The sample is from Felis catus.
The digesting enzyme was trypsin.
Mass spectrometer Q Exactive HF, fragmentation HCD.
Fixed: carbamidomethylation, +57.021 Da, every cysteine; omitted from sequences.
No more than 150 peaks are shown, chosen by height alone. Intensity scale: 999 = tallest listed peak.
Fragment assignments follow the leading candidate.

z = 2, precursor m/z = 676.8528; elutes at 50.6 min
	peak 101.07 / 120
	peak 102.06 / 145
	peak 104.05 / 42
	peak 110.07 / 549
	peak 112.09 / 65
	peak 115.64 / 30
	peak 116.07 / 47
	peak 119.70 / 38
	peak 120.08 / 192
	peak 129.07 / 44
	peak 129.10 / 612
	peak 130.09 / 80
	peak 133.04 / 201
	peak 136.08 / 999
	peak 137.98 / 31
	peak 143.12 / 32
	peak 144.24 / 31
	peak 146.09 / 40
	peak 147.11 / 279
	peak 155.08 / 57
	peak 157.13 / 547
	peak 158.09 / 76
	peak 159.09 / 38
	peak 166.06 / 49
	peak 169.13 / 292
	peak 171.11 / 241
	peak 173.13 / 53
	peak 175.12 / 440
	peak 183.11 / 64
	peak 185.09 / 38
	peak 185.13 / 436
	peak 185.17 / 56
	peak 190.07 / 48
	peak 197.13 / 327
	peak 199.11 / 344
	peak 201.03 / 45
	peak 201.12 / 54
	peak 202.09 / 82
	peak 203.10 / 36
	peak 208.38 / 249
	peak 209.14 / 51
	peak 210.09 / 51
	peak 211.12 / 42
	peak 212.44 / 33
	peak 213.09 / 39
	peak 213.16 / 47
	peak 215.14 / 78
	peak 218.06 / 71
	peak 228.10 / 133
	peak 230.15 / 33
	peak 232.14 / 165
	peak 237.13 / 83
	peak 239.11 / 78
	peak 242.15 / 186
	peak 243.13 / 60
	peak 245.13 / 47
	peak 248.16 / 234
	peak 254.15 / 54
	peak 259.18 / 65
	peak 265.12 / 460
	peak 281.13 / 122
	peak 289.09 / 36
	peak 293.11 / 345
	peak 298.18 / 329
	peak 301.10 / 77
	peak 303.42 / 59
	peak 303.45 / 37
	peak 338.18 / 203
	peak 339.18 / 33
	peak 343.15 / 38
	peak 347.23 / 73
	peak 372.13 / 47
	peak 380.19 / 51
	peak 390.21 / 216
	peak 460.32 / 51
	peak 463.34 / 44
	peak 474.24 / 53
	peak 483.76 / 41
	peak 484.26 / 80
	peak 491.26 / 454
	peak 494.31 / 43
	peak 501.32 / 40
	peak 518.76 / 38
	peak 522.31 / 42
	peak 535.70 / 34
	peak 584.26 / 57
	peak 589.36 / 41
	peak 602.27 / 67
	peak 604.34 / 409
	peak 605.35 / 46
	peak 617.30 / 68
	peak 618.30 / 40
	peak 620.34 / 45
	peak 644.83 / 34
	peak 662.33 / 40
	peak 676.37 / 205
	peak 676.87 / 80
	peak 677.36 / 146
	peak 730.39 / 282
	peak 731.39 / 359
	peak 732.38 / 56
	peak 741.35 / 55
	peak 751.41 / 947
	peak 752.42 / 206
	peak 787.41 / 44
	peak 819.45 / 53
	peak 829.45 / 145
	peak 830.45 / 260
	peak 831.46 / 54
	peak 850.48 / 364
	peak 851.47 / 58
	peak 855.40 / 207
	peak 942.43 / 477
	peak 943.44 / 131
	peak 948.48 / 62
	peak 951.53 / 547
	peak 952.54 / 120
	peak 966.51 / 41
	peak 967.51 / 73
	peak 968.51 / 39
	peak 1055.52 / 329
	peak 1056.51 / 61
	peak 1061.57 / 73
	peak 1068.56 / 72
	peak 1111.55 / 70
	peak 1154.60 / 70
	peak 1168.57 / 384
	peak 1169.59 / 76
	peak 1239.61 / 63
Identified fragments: 175.12 -> y1 +R, 390.21 -> y4 +GAS, 491.26 -> y5 +T, 604.34 -> y6 +I, 751.41 -> y7 +F, 850.48 -> y8 +V, 951.53 -> y9 +T, 1111.55 -> y10 +C, 1168.57 -> y11 +G, 1239.61 -> y12 +A, 185.13 -> b2 +LA, 242.15 -> b3 +G, 158.09 -> y1-NH3, 245.13 -> y2-NH3, 474.24 -> y5-NH3, 157.13 -> a2, 112.09 -> imm. R-NH3, 120.08 -> imm. F, 133.04 -> imm. C(cam), 605.35 -> y6 13C, 752.42 -> y7 13C
Candidate sequences:
#1 LAGCTVFITGASR: 99%
Backbone bonds with an ion: 10 of 12 | Protein match: Hydroxysteroid dehydrogenase-like protein 2 (HSDL2, A0ABI7WWQ2) | Location: 10-22 | Observed mass: 1351.691 Da | Stretches of unproven order: G10-S12
Likely interfering peptide: YELEETEIVTK, 2+, precursor 677.35. Ions: 147.11 -> y1, 248.16 -> y2, 293.11 -> b2, 347.23 -> y3, 460.32 -> y4, 589.36 -> y5, 819.45 -> y7, 948.48 -> y8, 1061.57 -> y9